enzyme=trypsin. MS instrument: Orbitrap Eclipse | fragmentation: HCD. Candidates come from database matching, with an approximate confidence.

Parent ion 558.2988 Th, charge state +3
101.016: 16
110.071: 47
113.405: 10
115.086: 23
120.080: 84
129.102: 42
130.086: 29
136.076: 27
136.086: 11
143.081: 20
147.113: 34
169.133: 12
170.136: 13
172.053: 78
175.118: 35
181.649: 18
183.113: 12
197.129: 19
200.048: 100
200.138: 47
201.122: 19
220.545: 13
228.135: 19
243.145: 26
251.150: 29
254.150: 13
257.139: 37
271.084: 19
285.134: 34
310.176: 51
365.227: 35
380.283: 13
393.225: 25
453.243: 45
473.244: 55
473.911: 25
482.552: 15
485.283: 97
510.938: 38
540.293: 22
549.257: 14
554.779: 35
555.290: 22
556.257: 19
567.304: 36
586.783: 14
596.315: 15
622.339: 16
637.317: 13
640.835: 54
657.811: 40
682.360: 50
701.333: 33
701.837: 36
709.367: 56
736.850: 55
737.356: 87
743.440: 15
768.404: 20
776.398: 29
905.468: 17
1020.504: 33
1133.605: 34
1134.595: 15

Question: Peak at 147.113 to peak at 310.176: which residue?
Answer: Delta = 163.063; match: tyrosine (Y) (residue mass 163.063).

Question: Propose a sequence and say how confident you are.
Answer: AALHFIDAAARPEYK, near certain, 99%

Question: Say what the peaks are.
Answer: {"y1": 147.113, "y2": 310.176, "y8²⁺": 453.243, "y9": 1020.504, "y10": 1133.605, "y10²⁺": 567.304, "y11²⁺": 640.835, "y12²⁺": 709.367, "y12³⁺": 473.244, "y13³⁺": 510.938, "b2": 143.081, "b4": 393.225, "b5": 540.293, "b7": 768.404, "b13²⁺": 682.360, "y1-H2O": 129.102, "y1-NH3": 130.086, "a2": 115.086, "a4": 365.227, "imm H": 110.071, "imm F": 120.080, "imm Y": 136.076}